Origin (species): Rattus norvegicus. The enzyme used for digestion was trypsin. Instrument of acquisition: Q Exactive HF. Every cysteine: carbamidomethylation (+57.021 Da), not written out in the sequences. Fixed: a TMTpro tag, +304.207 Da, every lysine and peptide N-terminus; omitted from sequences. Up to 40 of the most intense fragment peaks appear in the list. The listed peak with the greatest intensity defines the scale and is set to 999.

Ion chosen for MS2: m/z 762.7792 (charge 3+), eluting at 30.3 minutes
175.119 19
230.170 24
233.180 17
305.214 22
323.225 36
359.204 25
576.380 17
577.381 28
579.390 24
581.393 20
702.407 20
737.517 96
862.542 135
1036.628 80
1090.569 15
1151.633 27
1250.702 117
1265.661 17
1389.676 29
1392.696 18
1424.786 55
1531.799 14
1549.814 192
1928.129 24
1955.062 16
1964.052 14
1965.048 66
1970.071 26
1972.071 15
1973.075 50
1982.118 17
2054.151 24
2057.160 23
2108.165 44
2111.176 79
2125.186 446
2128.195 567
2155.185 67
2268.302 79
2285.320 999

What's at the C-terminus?
Arginine, symbol R.

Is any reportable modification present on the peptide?
No reportable modification.

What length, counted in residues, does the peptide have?
It has 13 residues.

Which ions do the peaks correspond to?
175.119 y1 +R | 359.204 y3 +PS | 862.542 y5 +AK | 1151.633 y8 +SSD | 1250.702 y9 +V | 1549.814 y12 +PSD | 737.517 b1 +K | 1036.628 b4 +PSD | 1424.786 b8 | 1928.129 b10 +AK | 1531.799 y12-H2O | 305.214 whole tag

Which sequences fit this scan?
  KPSDVSSDAKPSR | very strong

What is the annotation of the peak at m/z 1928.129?
m/z: 1928.129 | Ion: b10 | Description: the first 10 residues (KPSDVSSDAK), charge 1+

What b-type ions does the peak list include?
b1, b4, b8 and b10.

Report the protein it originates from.
Papillary renal cell carcinoma (Translocation-associated) (Predicted) (Prcc, A0A9K3Y8G4), residues 205 to 217.

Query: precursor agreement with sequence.
Referenced to the computed m/z of 762.7793, the error is -0.1 ppm.